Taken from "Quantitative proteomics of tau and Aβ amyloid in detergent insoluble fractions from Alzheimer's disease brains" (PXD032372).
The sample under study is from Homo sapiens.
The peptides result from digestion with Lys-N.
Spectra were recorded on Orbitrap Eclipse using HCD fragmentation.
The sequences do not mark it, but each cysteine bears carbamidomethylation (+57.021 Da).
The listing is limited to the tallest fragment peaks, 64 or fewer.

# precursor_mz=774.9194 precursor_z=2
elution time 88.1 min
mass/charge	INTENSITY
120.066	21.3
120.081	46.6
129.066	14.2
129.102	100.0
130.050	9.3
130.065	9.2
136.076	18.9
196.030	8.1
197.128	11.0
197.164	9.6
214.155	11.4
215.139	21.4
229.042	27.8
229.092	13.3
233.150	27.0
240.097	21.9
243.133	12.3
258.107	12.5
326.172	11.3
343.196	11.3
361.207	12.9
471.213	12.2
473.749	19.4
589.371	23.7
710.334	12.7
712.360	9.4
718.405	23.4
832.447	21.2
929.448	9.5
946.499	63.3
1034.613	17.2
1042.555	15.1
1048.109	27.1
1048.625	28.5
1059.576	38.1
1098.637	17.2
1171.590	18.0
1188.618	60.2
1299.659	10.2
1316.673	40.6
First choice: KISFLENNLEQLT (near certain, 99%)
Modifications: none | Calculated monoisotopic mass: 1547.8195 Da | Mass error: +3.0 ppm | Order not shown by the fragments: K1-L5
Fragment assignments: 120.066: y1, 233.150: y2, 361.207: y3, 589.371: b5, 718.405: b6, 832.447: b7, 946.499: b8, 473.749: b8 2+, 1059.576: b9, 1188.618: b10, 1316.673: b11, 215.139: y2-H2O, 343.196: y3-H2O, 929.448: b8-NH3, 1042.555: b9-NH3, 1171.590: b10-NH3, 1299.659: b11-NH3, 229.092: NN internal, 240.097: EQ-H2O internal, 243.133: LE internal, 258.107: EQ internal, 471.213: LENN internal, 120.081: immonium F